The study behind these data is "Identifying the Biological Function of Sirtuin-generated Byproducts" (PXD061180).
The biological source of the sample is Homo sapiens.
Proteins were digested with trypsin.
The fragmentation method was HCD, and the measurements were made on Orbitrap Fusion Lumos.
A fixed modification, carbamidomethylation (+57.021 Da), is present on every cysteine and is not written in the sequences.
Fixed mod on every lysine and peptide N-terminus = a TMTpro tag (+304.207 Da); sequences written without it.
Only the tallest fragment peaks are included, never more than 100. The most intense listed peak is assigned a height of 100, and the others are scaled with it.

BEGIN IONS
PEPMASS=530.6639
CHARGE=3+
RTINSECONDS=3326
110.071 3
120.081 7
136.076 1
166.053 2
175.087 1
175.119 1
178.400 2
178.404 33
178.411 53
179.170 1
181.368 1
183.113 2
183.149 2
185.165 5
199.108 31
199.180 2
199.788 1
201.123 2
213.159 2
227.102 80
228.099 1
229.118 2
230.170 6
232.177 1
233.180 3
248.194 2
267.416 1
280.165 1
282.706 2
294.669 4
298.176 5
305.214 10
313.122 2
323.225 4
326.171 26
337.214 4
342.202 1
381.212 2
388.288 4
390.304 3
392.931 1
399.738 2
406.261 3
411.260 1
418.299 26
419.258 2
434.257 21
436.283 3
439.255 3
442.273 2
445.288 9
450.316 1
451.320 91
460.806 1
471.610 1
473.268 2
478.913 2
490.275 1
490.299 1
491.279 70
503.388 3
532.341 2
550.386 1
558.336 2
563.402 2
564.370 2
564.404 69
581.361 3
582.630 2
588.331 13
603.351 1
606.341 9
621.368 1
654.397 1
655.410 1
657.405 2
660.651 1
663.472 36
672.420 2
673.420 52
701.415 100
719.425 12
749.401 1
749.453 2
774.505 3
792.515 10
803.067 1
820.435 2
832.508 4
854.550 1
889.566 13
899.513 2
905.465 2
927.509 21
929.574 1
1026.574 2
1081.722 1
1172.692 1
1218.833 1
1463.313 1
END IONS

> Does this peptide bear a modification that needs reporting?
No modifications to list.

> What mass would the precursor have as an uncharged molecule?
Using (m/z − 1.00728) × 3, the mass is 1588.970 Da.

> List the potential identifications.
EGPIPEVLK
Confidence: very high, 99%

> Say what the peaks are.
  451.320 y1
  564.404 y2
  282.706 y2^2+
  663.472 y3
  792.515 y4
  889.566 y5
  445.288 y5^2+
  434.257 b1
  491.279 b2
  588.331 b3
  701.415 b4
  927.509 b6
  1026.574 b7
  774.505 y4-H2O
  436.283 y5-H2O^2+
  473.268 b2-H2O
  406.261 a1
  673.420 a4
  899.513 a6
  185.165 int. VL-CO
  199.108 int. PE-CO
  201.123 int. EV-CO
  213.159 int. VL
  227.102 int. PE
  229.118 int. EV
  326.171 int. PEV
  342.202 int. EVL
  439.255 int. IPEV
  305.214 tag ion

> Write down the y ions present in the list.
y1, y2, y3, y4 and y5.

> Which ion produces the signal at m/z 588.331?
The annotation at m/z 588.331 is b3, which stands for the first 3 residues (EGP), charge 1+.

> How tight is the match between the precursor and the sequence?
The m/z calculates to 530.6635, so the error is +0.8 ppm.